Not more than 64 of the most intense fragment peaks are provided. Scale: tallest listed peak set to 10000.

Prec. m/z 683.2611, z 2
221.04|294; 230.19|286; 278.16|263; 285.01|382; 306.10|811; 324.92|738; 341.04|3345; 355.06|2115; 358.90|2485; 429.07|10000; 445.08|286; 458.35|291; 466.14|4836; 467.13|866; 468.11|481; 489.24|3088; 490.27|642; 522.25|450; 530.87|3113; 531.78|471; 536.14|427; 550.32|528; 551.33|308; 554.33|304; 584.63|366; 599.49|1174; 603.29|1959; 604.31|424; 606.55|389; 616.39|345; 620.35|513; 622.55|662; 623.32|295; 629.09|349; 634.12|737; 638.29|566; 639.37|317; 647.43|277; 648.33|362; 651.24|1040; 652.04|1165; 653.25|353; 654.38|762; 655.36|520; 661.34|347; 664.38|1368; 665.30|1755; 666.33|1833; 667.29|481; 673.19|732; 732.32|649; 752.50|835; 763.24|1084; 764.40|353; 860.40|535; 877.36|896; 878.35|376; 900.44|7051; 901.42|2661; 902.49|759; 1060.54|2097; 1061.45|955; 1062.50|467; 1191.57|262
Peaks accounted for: 900.44 (y8), 466.14 (b3), 530.87 (y9²⁺), 489.24 (y4), 901.42 (y8+i), 1060.54 (y9), 603.29 (y5), 763.24 (b6), 1061.45 (y9+i), 877.36 (b7), 467.13 (b3+i), 306.10 (b2), 634.12 (b5), 732.32 (y6), 490.27 (y4+i), 604.31 (y5+i), 878.35 (b7+i), 764.40 (b6+i), 278.16 (a2)
Proposed sequence: C[Propionamide]MC[Carbamidomethyl]PAENPGC[Carbamidomethyl]R 75%; alternatively other 25%

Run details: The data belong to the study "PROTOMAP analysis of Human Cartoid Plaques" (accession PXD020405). Sample origin: Homo sapiens. Sample details: material: carotid atherosclerotic plaque tissue; clinical group: carotid atherosclerosis; method: SDS-PAGE in-gel tryptic digest, label-free LC-MS/MS; fraction: gel band 10. Cleavage enzyme: trypsin. Fragmentation used: CID. The fragment scans are low resolution (about ±0.5 m/z).